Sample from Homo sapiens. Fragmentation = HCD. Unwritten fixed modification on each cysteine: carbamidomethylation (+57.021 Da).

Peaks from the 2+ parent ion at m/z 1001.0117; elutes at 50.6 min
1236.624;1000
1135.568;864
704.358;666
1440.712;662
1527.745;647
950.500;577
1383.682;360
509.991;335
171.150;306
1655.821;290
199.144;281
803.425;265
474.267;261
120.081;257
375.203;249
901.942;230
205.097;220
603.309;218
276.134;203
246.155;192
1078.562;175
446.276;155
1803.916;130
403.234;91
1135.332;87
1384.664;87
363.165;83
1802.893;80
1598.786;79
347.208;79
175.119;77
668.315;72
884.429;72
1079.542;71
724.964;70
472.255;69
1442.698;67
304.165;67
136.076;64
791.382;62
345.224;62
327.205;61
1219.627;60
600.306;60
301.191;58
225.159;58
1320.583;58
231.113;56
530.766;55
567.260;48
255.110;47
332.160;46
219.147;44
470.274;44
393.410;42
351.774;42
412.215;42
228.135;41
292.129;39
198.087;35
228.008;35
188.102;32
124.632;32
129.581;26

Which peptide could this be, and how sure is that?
{"VVFGASGFTGQFVTEEVAR": "confident"}

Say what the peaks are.
1236.624 is y11, 1135.568 is y10, 704.358 is y6, 1440.712 is y13, 1527.745 is b15, 950.500 is y8, 1383.682 is y12, 171.150 is a2, 1655.821 is y16, 199.144 is b2, 803.425 is y7, 474.267 is b5, 120.081 is immonium F, 375.203 is int QFV, 901.942 is y17 2+, 205.097 is int FG, 603.309 is y5, 276.134 is int QF, 246.155 is y2, 1078.562 is y9, 446.276 is a5, 403.234 is b4, 363.165 is int FGAS, 1802.893 is y17, 1598.786 is y15, 175.119 is y1, 304.165 is int VFG, 791.382 is y15-NH3 2+, 345.224 is y3, 600.306 is b7-H2O, 530.766 is y9-H2O 2+, 292.129 is int SGF

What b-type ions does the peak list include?
b2, b4, b5 and b15.

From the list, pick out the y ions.
y1, y2, y3, y5, y6, y7, y8, y9, y10, y11, y12, y13, y15, y16 and y17.

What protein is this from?
Saccharopine dehydrogenase-like oxidoreductase (SCCPDH, Q8NBX0), residues 11 to 29.